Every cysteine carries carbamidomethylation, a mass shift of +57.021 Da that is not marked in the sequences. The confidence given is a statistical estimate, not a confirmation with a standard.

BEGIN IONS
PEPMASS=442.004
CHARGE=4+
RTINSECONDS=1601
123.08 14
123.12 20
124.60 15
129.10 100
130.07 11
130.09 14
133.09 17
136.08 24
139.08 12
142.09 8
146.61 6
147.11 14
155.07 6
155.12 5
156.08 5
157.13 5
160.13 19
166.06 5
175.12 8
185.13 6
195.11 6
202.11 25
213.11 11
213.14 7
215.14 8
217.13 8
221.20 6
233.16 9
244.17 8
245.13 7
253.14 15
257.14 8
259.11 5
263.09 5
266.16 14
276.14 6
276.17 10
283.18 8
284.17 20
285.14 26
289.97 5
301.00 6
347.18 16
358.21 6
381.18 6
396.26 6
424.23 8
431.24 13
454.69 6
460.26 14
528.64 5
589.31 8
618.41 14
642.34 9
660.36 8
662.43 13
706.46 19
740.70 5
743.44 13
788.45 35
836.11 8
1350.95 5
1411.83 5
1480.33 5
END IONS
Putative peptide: KM(ox)ALELFKPFIFHK (0.99)
Modifications: oxidation on M2 | Calculated mass: 1763.9797 Da | Intensity explained: 36% | Backbone bonds with an ion: 8 of 13 | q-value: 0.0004 | Taxon: Nitrospira moscoviensis | Measured neutral mass: 1763.987 Da
Explained peaks: 147.11 y1; 284.17 y2; 431.24 y3; 788.45 y6; 276.14 b2; 347.18 b3; 460.26 b4; 589.31 b5; 129.10 y1-H2O; 130.09 y1-NH3; 266.16 y2-H2O; 259.11 b2-NH3; 283.18 b3-CH4SO; 396.26 b4-CH4SO

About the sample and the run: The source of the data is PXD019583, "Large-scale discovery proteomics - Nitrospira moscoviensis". Sampled organism(s): Nitrospira moscoviensis. The sample: strain: M-1; genome: NZ_CP011801.1; material: cells; medium: NOB mineral salts medium with nitrite; setting: membrane bioreactor, steady state; extract: membrane protein fraction (DDM solubilised). The proteins had been digested by trypsin. Spectra were acquired on Q Exactive.